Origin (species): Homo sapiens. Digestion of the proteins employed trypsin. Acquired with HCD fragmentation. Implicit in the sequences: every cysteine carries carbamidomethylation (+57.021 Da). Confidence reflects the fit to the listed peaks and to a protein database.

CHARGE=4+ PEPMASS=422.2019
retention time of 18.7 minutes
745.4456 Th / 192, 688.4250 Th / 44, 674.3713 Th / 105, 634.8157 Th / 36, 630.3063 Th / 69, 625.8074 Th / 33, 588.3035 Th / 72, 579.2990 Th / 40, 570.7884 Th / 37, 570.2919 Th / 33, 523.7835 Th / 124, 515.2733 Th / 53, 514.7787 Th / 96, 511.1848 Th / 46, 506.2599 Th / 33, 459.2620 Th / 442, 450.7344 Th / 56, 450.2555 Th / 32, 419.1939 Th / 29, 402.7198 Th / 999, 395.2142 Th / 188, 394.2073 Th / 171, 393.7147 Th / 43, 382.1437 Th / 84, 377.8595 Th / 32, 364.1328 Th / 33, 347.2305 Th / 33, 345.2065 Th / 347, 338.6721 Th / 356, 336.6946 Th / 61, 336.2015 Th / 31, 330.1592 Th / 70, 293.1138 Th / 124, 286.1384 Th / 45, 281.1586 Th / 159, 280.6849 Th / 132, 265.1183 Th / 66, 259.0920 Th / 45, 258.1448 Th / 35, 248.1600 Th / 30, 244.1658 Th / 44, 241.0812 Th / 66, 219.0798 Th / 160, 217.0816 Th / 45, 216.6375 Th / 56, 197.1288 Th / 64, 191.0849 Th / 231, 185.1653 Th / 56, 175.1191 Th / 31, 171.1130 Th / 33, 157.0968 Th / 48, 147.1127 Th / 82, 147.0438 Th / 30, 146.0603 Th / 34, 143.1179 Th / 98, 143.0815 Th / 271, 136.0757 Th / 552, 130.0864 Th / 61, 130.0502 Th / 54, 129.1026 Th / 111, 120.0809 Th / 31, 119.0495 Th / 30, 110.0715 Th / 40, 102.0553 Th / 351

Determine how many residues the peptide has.
A total of 13 residues.

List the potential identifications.
SMYEEEIN[Deamidated]ETRRK [almost certain]

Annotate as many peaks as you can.
102.0553 [imm E] | 129.1026 [y(1)-H2O] | 130.0864 [y(1)-NH3] | 136.0757 [imm Y] | 147.1127 [y(1)] | 191.0849 [a(2)] | 219.0798 [b(2)] | 241.0812 [internal EE-H2O] | 259.0920 [internal EE] | 265.1183 [internal YE-CO] | 280.6849 [y(4)^2] | 293.1138 [internal YE] | 336.2015 [y(5)-H2O^2] | 336.6946 [y(5)-NH3^2] | 345.2065 [y(5)^2] | 364.1328 [b(3)-H2O] | 382.1437 [b(3)] | 393.7147 [y(6)-H2O^2] | 394.2073 [y(6)-NH3^2] | 402.7198 [y(6)^2] | 450.2555 [y(7)-H2O^2] | 459.2620 [y(7)^2] | 511.1848 [b(4)] | 514.7787 [y(8)-H2O^2] | 515.2733 [y(8)-NH3^2] | 523.7835 [y(8)^2] | 579.2990 [y(9)-H2O^2] | 588.3035 [y(9)^2]

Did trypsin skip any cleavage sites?
Missed after R11 and R12; count 2.